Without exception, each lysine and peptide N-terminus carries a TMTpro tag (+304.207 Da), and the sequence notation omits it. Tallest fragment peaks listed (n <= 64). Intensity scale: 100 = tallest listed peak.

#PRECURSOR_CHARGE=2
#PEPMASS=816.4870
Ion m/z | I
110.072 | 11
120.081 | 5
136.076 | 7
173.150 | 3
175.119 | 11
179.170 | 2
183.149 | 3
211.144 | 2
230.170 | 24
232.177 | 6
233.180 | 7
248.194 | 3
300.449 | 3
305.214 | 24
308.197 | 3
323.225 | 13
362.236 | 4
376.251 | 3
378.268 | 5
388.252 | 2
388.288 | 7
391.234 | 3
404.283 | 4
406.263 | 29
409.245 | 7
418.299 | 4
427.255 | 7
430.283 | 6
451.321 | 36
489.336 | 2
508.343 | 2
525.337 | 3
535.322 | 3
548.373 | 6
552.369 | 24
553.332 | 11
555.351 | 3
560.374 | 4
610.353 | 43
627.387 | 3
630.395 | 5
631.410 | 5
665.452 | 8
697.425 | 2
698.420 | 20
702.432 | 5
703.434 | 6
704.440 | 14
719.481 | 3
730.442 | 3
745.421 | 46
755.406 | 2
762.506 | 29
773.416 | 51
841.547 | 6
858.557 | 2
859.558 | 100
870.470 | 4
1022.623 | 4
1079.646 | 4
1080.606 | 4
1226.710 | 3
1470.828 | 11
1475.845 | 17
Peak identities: {"imm F": 120.081, "imm Y": 136.076, "PL-CO internal": 183.149, "PL internal": 211.144, "tag ion": 305.214, "PPL internal": 308.197, "a1": 378.268, "b1": 406.263, "PPLT internal": 409.245, "y5^2": 430.283, "y1": 451.321, "a2": 525.337, "b2-H2O": 535.322, "y2": 552.369, "b2": 553.332, "b3": 610.353, "y3": 665.452, "a4": 745.421, "b4-H2O": 755.406, "y4": 762.506, "b4": 773.416, "y5-H2O": 841.547, "y5": 859.558, "b5": 870.470, "y6": 1022.623, "y7": 1079.646, "b7": 1080.606, "y8": 1226.710}
Suggested sequence: TFGYPPLTK
How sure: 0.99
Other possibilities: nothing close
Molecular formula: C66[13C]14H124N12[15N]4O19
Calculated monoisotopic mass: 1630.9580 Da
Cleavages seen: 8 of 8
From protein: Kynurenine--oxoglutarate transaminase 1 (KYAT1, Q16773)
Organism: Homo sapiens
Stretches of unproven order: none

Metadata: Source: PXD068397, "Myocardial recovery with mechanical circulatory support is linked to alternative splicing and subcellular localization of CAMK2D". The origin of the sample is Homo sapiens. Protein cleavage by trypsin. The instrument used was Q Exactive HF-X. Charge deconvolution was applied to those fragments whose charge was readable.